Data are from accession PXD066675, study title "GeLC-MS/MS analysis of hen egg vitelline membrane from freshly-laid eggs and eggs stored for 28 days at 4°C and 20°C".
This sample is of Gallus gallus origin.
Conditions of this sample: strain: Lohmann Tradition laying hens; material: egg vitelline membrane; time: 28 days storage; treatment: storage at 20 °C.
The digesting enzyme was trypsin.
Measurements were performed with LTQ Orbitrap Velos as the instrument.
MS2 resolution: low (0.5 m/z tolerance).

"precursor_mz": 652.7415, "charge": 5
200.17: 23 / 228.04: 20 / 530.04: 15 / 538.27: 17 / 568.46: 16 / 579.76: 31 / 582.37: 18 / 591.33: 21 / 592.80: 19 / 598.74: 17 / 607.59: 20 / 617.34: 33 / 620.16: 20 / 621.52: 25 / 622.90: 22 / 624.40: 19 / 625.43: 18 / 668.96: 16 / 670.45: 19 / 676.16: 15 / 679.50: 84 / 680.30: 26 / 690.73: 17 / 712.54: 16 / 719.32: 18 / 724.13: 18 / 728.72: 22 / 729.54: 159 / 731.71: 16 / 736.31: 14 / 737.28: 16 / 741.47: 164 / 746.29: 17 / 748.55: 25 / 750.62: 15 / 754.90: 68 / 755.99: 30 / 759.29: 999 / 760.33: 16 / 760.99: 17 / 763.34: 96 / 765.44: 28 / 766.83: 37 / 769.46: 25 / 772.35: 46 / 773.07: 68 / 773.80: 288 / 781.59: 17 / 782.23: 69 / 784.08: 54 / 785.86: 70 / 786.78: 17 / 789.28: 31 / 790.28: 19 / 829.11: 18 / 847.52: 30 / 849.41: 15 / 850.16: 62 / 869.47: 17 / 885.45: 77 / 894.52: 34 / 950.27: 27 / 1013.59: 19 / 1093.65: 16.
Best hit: [Carbamidomethyl]-AVAGSHPVAVQC[Carbamidomethyl]QEAQLVVTVHRDLFGTGR
Estimated confidence: outside chance
Also possible: AVAGSH[Carbamidomethyl]PVAVQC[Carbamidomethyl]QEAQLVVTVHRDLFGTGR (outside chance)
The doubt is over which residue is modified.
Neutral mass: 3258.671 Da
Fragment annotation (first sequence): 200.17: a2, 679.50: y12^2, 759.29: b8-NH3, 760.33: b8-NH3 isotope, 765.44: y7, 773.80: b15-NH3^2, 847.52: b9